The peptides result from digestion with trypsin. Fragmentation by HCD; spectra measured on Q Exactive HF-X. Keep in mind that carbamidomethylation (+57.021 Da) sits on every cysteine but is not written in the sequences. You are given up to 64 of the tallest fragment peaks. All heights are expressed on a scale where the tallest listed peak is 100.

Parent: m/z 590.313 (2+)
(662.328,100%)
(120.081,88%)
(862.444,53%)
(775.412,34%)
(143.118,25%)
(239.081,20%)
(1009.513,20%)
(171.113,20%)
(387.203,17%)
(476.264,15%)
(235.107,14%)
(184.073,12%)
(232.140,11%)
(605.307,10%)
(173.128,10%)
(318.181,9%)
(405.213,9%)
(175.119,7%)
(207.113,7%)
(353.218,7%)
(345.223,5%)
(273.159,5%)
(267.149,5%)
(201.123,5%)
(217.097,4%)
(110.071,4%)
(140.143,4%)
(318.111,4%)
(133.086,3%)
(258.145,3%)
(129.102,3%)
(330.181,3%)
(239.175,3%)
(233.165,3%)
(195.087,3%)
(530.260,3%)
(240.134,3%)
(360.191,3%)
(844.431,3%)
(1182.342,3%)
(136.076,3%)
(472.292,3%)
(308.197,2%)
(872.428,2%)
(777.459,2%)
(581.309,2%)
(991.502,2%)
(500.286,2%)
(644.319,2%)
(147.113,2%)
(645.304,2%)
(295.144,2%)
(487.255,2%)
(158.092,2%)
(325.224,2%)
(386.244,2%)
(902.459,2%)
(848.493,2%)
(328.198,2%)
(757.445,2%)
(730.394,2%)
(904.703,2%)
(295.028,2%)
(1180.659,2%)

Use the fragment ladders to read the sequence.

The precursor's neutral mass is 1178.611 Da, given m/z 590.313 and charge 2+.

y ladder, read from the C-terminal end, beginning with water plus a proton (19.018):
y1 175.119: +156.101 = R
y2 232.140: +57.021 = G
y3 345.223: +113.083 = L/I
y4 476.264: +131.041 = M
y5 605.307: +129.043 = E
y6 662.328: +57.021 = G
y7 775.412: +113.084 = L/I
y8 862.444: +87.032 = S
y9 1009.513: +147.069 = F
From the last y ion to the whole peptide (MH+): 170.11 = a gap that fits A + V, or G + L/I (order open)

b-ion series, N-terminus onward, starting at 1.007 (a proton):
b2 171.113: +170.106 = a gap that fits A + V, or G + L/I (order open)
b3 318.181: +147.068 = F
b4 405.213: +87.032 = S

From these steps alone: <170.106>FSLGEMLGR. Each L may be isoleucine.

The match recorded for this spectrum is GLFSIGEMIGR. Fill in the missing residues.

The gap of 170.106 is GL, calculated 170.106.
Calculated mass 1178.612 Da; observed 1178.611 Da.

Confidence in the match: near certain, 99%
Peak labels:
imm(F): 120.081
a2: 143.118
y1-NH3: 158.092
b2: 171.113
internal SI-CO: 173.128
y1: 175.119
internal SI: 201.123
internal FS-CO: 207.113
internal FS-H2O: 217.097
y2: 232.140
internal FS: 235.107
internal SIG-H2O: 240.134
internal SIG: 258.145
internal GEM: 318.111
b3: 318.181
y3-NH3: 328.198
y3: 345.223
b4-H2O: 387.203
b4: 405.213
y4: 476.264
b5-H2O: 500.286
precursor-H2O²⁺: 581.309
y5: 605.307
y6-H2O: 644.319
y6-NH3: 645.304
y6: 662.328
y7: 775.412
y8-H2O: 844.431
y8: 862.444
y9-H2O: 991.502
y9: 1009.513